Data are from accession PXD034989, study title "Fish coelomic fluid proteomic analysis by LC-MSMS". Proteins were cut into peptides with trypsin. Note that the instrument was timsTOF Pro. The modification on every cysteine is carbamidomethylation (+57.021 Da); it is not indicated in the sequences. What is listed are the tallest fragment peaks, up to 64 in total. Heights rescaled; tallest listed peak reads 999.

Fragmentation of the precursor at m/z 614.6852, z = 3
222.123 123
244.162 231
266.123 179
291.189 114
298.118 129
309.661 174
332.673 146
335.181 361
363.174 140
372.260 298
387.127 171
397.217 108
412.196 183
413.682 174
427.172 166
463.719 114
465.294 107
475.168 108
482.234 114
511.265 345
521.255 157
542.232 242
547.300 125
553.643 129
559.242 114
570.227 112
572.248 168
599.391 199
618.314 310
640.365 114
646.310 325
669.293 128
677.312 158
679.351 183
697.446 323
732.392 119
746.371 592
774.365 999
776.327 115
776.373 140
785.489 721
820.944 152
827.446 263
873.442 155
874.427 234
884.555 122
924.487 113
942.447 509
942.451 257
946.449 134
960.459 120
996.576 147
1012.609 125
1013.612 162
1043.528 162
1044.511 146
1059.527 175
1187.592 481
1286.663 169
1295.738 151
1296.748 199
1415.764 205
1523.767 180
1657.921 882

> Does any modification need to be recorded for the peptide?
No, nothing to report.

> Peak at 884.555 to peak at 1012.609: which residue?
For a gap of 128.054, the match is glutamine (Q), with residue mass 128.059.

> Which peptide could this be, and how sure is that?
AIPGAHPWQVSVQVKPK
Confidence: secure, 99%
Lower-ranked matches: -

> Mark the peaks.
244.162	y2
266.123	internal GAH
363.174	internal PGAH
372.260	y3
412.196	internal PWQ
511.265	internal PWQV
547.300	b6
599.391	y5
646.310	internal PGAHPW
785.489	y7
820.944	y15-NH3^2
884.555	y8
1012.609	y9
1295.738	y11
1296.748	y11 iso1
1415.764	y12-NH3
1657.921	y15

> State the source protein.
trypsin (LOC113080849, A0A6P6NJP3, Carassius auratus), residues 465 to 481; it is shared, with other genes numbering 11.